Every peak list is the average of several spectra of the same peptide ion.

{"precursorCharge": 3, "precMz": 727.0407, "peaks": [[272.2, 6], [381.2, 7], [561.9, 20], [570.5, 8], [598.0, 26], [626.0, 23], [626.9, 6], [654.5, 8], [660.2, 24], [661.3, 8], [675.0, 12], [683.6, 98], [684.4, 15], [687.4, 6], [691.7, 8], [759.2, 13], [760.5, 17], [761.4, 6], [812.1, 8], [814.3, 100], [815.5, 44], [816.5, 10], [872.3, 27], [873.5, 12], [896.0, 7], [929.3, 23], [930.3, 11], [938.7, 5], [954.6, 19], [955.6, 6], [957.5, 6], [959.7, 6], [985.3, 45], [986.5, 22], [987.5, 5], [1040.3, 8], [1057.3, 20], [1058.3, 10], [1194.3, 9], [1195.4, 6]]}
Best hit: RFPGSDVIIHQDPC(cam)SVVPR
Chance of being right: 99%
Formula: C95H151N29O28S
Theoretical neutral mass: 2178.1004 Da
Intensity explained: 72%
Bonds covered: 9 of 18
Order not fixed by the main ion series: R1-D6, P13-S15, P18-R19
Peak assignments:
m/z 272.2: y2 +PR
m/z 814.3: y7
m/z 929.3: y8 +D
m/z 1057.3: y9 +Q
m/z 1194.3: y10 +H
m/z 654.5: y11(2+) +I
m/z 760.5: y13(2+) +VI
m/z 660.2: b6
m/z 759.2: b7 +V
m/z 872.3: b8 +I
m/z 985.3: b9 +I
m/z 561.9: b10(2+) +H
m/z 683.6: b12(2+) +QD
m/z 570.5: b15(3+) +PC(cam)S
m/z 954.6: b17(2+) +VV
m/z 1040.3: y9-17
m/z 896.0: b16-18(2+)
m/z 626.0: b11(2+) or y17(3+)
m/z 675.0: y18(3+) or b12-17(2+)
m/z 661.3: b6 isotope
m/z 930.3: y8 isotope
m/z 1058.3: y9 isotope
m/z 1195.4: y10 isotope

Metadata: The specimen is from Escherichia coli. Tandem mass spectra were obtained by CID. Fragment m/z values are accurate only to about 0.5.